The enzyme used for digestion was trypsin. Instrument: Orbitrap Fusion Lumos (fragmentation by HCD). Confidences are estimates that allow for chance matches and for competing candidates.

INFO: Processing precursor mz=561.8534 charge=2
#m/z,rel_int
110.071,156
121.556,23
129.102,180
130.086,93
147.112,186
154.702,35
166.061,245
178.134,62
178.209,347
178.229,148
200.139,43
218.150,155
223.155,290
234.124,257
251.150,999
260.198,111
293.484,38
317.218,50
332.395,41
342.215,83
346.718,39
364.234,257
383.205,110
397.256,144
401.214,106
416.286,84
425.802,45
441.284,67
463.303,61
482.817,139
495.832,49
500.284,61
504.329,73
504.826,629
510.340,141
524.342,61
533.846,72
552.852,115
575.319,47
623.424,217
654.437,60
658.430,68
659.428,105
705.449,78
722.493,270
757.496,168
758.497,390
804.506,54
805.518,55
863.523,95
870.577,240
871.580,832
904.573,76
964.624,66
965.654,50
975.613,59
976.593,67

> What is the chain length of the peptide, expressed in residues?
Number of residues: 9.

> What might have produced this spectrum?
GTK[GG]VILHLK
Conf.: secure

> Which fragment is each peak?
- y1, 147.112
- y2, 260.198
- y3, 397.256
- y4, 510.340
- y5, 623.424
- y6, 722.493
- y7, 964.624
- y7++, 482.817
- b3, 401.214
- b4, 500.284
- b8, 976.593
- y1-H2O, 129.102
- y1-NH3, 130.086
- y8-H2O++, 524.342
- b3-H2O, 383.205
- p-H2O++, 552.852
- int ILH, 364.234
- int VILH, 463.303
- Imm-H, 110.071

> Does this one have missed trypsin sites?
Zero.

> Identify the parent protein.
Heat shock protein HSP 90-alpha A2 (HSP90AA2P, Q14568), residues 183 to 191 (shared; other genes: 3).

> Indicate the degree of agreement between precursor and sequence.
Calculated m/z: 561.8533; error: +0.2 ppm.

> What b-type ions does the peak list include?
b3, b4 and b8.